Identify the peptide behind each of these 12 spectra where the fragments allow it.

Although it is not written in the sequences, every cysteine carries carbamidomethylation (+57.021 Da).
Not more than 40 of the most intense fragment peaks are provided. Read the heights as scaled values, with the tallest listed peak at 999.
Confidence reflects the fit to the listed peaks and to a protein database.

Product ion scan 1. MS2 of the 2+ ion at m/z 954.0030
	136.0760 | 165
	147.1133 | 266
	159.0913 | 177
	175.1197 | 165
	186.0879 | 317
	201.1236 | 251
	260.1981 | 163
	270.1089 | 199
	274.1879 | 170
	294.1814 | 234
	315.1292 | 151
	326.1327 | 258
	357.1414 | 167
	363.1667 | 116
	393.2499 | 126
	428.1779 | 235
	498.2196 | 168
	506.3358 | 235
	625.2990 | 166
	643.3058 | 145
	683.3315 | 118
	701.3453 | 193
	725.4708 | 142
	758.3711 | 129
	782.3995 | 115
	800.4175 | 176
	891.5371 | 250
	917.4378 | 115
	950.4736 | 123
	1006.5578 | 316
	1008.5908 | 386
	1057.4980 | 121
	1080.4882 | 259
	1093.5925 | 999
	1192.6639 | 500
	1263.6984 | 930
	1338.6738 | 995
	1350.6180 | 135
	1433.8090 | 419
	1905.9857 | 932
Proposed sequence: GQESAGIAVSN[Deamidated]GSQILVFK with an M+1 precursor
Confidence in the match: 0.85
Other contenders: another sequence or form (0.15)
Labelled peaks: y1+ 147.1133; b2+ 186.0879; y2+ 294.1814; b3+ 315.1292; y3+ 393.2499; y4+ 506.3358; b7-H2O+ 625.2990; b7+ 643.3058; y8+ 891.5371; y9+ 1006.5578; y10+ 1093.5925; y11+ 1192.6639; y12+ 1263.6984; y14+ 1433.8090; prec+ 1905.9857

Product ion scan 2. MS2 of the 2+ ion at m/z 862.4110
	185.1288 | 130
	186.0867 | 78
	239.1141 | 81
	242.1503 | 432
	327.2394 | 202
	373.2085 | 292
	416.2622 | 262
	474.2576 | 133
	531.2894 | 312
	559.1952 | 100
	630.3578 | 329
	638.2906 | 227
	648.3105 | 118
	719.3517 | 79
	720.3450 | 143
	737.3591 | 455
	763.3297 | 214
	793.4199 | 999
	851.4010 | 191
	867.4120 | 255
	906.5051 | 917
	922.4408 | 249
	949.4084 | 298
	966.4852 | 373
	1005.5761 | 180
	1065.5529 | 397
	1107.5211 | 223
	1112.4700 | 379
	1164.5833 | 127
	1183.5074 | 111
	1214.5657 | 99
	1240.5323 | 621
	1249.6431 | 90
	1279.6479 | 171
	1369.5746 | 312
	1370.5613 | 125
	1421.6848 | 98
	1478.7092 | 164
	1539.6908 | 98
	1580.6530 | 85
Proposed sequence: DAEGADVVVFNTCAVR with an M+1 precursor
Confidence in the match: 0.90
Other contenders: none
Labelled peaks: b6+ 559.1952; y6+ 720.3450; y7+ 867.4120; y8+ 966.4852; y9+ 1065.5529; y11+ 1279.6479
Apparently also in the isolation window: LAGLEGAYWCETPEK (2+), giving b2+ 185.1288; b3+ 242.1503; y3+ 373.2085; y4+ 474.2576; y6+ 763.3297; y7+ 949.4084; y8+ 1112.4700; y9+ 1183.5074; y10+ 1240.5323; y11+ 1369.5746

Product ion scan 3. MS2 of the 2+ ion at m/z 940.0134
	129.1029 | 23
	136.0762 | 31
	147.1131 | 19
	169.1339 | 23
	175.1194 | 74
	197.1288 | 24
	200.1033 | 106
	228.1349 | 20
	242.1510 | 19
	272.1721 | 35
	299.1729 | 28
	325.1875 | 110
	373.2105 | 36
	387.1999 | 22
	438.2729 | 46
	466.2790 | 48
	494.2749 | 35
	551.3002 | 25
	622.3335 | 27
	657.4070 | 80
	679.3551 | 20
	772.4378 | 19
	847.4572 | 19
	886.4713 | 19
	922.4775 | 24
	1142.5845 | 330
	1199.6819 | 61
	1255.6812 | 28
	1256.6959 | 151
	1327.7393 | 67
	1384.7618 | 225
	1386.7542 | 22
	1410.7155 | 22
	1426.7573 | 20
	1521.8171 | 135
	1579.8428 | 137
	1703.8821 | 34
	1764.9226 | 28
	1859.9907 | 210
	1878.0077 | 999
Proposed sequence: ALTAHGAGPETFVAVALPR with an M+1 precursor
Confidence in the match: 0.90
Other contenders: none
Labelled peaks: y1+ 175.1194; int. AVA 242.1510; y2+ 272.1721; a5+ 466.2790; b5+ 494.2749; b6+ 551.3002; b7+ 622.3335; b8+ 679.3551; y17++ 847.4572; y11+ 1199.6819; y12+ 1256.6959; y13+ 1327.7393; y14+ 1384.7618; y15+ 1521.8171

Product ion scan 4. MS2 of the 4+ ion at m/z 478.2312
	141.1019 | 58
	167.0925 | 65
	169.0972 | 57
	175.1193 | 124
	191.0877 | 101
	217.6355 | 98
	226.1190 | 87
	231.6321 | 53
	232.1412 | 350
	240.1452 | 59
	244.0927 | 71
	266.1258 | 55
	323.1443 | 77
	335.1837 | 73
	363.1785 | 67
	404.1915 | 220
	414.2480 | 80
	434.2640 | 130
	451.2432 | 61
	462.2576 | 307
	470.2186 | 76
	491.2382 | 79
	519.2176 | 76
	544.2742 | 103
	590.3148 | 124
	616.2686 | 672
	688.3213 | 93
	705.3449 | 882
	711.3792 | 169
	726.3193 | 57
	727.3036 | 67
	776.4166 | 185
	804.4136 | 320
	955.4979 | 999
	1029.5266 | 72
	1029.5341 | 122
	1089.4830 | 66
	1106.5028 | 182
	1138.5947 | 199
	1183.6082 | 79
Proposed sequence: RAPHQDVPAGHQPDGDGR
Confidence in the match: 0.99
Other contenders: none
Labelled peaks: int. AP-CO 141.1019; int. AP 169.0972; y1+ 175.1193; int. QP 226.1190; b4++ 231.6321; y2+ 232.1412; int. QD 244.0927; int. HQ 266.1258; int. PHQ 363.1785; y4+ 404.1915; a4+ 434.2640; b8++ 451.2432; b4+ 462.2576; int. PAGHQ 491.2382; y5+ 519.2176; b5+ 590.3148; y6+ 616.2686; b6-NH3+ 688.3213; b6+ 705.3449; y7-H2O+ 726.3193; y7-NH3+ 727.3036; a7+ 776.4166; b7+ 804.4136; b10+ 1029.5266; y11-NH3+ 1089.4830; y11+ 1106.5028

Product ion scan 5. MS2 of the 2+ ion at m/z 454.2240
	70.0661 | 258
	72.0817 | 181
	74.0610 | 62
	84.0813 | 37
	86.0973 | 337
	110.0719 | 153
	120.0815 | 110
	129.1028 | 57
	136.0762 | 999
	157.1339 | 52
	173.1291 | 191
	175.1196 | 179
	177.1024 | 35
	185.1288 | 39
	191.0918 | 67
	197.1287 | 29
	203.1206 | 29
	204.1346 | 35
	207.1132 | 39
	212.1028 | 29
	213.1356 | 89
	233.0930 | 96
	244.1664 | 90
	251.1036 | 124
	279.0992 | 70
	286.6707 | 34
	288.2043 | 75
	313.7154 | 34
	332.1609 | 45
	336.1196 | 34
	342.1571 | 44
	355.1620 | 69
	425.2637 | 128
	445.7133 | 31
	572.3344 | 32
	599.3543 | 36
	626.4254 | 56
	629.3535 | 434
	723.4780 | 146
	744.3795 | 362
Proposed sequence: YDGFHLR
Confidence in the match: 0.99
Other contenders: none
Labelled peaks: imm. L/I 86.0973; imm. H 110.0719; imm. F 120.0815; imm. Y 136.0762; y1+ 175.1196; a2+ 251.1036; b2+ 279.0992; y4++ 286.6707; y2+ 288.2043; b3+ 336.1196; int. GFH 342.1571; y3+ 425.2637; prec-NH3++ 445.7133; y4+ 572.3344; y5+ 629.3535; y6+ 744.3795

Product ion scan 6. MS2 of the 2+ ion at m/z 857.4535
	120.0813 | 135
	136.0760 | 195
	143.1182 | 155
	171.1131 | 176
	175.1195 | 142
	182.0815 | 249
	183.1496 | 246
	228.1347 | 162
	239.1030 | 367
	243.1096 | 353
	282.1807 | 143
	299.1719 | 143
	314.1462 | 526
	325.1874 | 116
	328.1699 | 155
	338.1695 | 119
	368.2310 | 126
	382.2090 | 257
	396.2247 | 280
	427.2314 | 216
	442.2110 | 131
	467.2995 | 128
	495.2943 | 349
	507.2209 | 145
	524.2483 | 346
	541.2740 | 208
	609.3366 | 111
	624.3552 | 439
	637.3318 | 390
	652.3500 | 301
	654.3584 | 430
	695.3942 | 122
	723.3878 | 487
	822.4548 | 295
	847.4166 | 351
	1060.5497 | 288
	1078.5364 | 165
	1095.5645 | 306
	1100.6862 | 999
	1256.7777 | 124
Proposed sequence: GGQAINLPMVGGPIAVGY
Confidence in the match: 0.99
Other contenders: none
Labelled peaks: imm. Y 136.0760; int. AV-CO 143.1182; int. AV 171.1131; y1+ 182.0815; int. IN 228.1347; y2+ 239.1030; b3+ 243.1096; int. PIA 282.1807; int. AIN 299.1719; b4+ 314.1462; int. NLP 325.1874; int. PMV 328.1699; y3+ 338.1695; b5+ 427.2314; int. PMVGG 442.2110; b6-NH3+ 524.2483; b6+ 541.2740; b7-NH3+ 637.3318; b7+ 654.3584; y11+ 1060.5497; b12-NH3+ 1078.5364; b12+ 1095.5645

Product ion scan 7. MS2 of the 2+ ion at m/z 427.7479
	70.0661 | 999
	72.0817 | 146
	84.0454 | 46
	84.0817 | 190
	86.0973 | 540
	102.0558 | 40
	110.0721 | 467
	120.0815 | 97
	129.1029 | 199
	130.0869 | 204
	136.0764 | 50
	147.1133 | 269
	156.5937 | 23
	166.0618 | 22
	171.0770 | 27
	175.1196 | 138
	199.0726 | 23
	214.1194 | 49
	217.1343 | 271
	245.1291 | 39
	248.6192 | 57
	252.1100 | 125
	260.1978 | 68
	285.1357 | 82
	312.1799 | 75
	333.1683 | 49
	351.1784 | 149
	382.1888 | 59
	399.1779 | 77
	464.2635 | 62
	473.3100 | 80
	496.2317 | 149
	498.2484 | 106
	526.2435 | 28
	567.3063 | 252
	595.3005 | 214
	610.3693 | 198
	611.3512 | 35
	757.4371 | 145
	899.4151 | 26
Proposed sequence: PFHNVIK
Confidence in the match: 0.99
Other contenders: none
Labelled peaks: imm. P 70.0661; imm. V 72.0817; imm. K-NH3 84.0817; imm. L/I 86.0973; imm. H 110.0721; imm. F 120.0815; y1-H2O+ 129.1029; y1-NH3+ 130.0869; y1+ 147.1133; int. NV 214.1194; a2+ 217.1343; b2+ 245.1291; b4++ 248.6192; int. HN 252.1100; y2+ 260.1978; int. FH 285.1357; int. HNV 351.1784; b3+ 382.1888; int. FHN 399.1779; int. HNVI 464.2635; y4+ 473.3100; b4+ 496.2317; int. FHNV 498.2484; a5+ 567.3063; b5+ 595.3005; y5+ 610.3693; y6+ 757.4371

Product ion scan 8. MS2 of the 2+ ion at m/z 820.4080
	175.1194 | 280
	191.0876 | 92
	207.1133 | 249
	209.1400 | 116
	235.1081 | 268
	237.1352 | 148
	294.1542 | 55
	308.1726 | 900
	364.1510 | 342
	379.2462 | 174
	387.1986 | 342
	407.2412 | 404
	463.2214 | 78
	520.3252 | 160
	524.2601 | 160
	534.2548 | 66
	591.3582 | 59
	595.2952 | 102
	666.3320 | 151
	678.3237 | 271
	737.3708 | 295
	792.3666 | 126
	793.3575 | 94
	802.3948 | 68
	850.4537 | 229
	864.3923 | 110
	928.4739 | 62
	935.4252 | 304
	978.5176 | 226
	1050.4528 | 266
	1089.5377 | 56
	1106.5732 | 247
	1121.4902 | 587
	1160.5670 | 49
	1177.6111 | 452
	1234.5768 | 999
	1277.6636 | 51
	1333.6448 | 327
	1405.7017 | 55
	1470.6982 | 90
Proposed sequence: SFEVAQQLAAAHPDR
Confidence in the match: 0.90
Other contenders: none
Labelled peaks: y1+ 175.1194; a2+ 207.1133; b2+ 235.1081; b3+ 364.1510; y3+ 387.1986; b4+ 463.2214; y4+ 524.2601; b5+ 534.2548; y5+ 595.2952; y6+ 666.3320; y7+ 737.3708; y8+ 850.4537; y9+ 978.5176; y10-NH3+ 1089.5377; y10+ 1106.5732; y11+ 1177.6111; b13-NH3+ 1333.6448

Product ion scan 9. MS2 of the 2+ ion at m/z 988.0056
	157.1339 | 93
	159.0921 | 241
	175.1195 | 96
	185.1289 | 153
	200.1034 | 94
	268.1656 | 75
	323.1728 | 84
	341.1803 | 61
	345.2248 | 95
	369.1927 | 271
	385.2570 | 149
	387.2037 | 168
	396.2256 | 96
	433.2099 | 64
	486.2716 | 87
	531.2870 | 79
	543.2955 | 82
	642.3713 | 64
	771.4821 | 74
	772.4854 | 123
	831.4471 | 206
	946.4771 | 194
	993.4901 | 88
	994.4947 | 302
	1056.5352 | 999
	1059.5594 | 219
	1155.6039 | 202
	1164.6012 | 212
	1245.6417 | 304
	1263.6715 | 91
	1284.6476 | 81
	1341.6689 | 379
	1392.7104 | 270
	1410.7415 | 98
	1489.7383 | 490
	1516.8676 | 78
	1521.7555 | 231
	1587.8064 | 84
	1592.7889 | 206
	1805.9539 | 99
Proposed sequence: VTWVFGEVPEGLEADVAR with an M+1 precursor
Confidence in the match: 0.99
Other contenders: none
Labelled peaks: imm. W 159.0921; y1+ 175.1195; y3+ 345.2248; b3-H2O+ 369.1927; b3+ 387.2037; int. VFGE 433.2099; b4+ 486.2716; y5+ 531.2870; y10+ 1056.5352; y11+ 1155.6039; y12+ 1284.6476; y13+ 1341.6689; y15+ 1587.8064

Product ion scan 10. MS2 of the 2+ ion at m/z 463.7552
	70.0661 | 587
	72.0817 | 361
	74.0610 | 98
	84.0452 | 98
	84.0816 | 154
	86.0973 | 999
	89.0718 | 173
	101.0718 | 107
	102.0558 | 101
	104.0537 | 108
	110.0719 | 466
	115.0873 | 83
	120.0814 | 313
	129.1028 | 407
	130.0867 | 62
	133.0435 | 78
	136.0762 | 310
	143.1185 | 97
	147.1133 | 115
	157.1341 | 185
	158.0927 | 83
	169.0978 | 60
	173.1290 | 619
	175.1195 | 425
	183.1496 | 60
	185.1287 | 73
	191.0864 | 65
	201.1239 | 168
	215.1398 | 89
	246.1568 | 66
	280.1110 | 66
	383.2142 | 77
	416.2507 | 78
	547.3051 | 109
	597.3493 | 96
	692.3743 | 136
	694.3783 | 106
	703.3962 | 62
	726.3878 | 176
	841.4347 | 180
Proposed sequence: SLETLHAR
Confidence in the match: 0.85
Other contenders: another sequence or form (0.15)
Labelled peaks: imm. T 74.0610; imm. E-H2O 84.0452; imm. L/I 86.0973; imm. E 102.0558; imm. H 110.0719; y1-NH3+ 158.0927; a2+ 173.1290; y1+ 175.1195; b2+ 201.1239; int. TL 215.1398; y2+ 246.1568; y3+ 383.2142; y5+ 597.3493; y6+ 726.3878

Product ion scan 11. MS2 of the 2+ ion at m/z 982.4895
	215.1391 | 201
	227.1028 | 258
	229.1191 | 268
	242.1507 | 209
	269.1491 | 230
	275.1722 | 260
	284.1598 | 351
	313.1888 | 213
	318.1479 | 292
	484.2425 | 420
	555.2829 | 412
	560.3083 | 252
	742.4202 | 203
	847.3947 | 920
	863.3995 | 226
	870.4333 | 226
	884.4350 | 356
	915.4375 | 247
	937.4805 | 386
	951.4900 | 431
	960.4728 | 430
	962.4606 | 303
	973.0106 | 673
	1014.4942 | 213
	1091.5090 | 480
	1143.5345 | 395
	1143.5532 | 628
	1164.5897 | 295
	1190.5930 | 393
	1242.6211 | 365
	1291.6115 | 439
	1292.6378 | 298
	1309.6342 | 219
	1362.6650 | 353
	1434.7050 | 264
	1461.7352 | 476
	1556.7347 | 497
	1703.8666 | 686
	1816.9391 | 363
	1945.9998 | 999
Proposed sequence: not identified

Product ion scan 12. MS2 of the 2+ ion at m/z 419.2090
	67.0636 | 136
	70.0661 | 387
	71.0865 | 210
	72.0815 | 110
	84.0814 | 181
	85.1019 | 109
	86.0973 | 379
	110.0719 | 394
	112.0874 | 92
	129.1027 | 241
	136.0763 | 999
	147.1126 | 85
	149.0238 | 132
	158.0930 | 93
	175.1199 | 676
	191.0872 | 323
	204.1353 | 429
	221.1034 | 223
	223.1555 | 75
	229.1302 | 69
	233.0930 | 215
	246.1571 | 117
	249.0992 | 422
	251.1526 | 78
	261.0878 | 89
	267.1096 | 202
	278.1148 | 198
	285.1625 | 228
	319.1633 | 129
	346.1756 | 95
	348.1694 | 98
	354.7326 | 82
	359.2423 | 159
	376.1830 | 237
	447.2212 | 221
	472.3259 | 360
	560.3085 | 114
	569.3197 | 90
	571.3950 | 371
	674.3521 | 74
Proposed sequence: YNLAGN[Deamidated]GK
Confidence in the match: 0.99
Other contenders: none
Labelled peaks: imm. K-NH3 84.0814; imm. L/I 86.0973; y1-H2O+ 129.1027; imm. Y 136.0763; y1+ 147.1126; y2+ 204.1353; b2-NH3+ 261.0878; b2+ 278.1148; y3+ 319.1633; y4+ 376.1830; y5+ 447.2212; y6+ 560.3085; y7+ 674.3521

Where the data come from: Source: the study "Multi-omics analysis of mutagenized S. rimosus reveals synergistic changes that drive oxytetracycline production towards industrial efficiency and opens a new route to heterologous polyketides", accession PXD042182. organism=Streptomyces rimosus subsp. rimosus. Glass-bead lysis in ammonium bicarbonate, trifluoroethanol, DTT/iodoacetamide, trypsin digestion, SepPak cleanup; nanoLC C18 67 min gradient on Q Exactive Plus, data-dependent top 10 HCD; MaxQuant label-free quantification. Digestion of the proteins employed trypsin. Peaks come from MaxQuant's processed lists, in which most multiply charged fragments are given as 1+.